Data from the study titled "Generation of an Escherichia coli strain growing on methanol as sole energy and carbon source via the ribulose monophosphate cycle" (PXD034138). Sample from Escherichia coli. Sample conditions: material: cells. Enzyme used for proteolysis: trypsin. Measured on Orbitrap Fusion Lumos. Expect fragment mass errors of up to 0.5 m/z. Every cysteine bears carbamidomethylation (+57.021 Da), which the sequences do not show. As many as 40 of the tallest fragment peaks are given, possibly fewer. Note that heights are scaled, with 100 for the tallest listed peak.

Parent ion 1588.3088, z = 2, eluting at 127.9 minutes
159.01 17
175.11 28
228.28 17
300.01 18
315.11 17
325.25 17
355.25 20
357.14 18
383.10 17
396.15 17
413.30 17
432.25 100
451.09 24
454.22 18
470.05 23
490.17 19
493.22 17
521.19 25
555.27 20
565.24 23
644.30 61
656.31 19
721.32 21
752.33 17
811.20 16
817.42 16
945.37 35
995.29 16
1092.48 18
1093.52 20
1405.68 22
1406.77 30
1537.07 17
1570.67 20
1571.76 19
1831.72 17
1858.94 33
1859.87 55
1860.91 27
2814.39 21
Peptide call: YKAFDGYWGTKPQIDTLVFSITPDASVR - 0.90
Formula: C148H219N35O43; Calculated mass: 3174.6026 Da; Precursor mass error: +0.1 ppm; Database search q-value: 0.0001; Observed mass: 3174.603 Da
Peak annotations:
175.11 → y(1) +R
432.25 → y(4) +ASV
644.30 → y(6) +PD
945.37 → y(9) +SIT
1092.48 → y(10) +F
1405.68 → y(13) +TLV
1858.94 → y(17)
493.22 → b(4)-NH3
752.33 → y(14)-H2O 2+ or y(14)-NH3 2+
817.42 → y(15) 2+ or a(7)
159.01 → imm(W)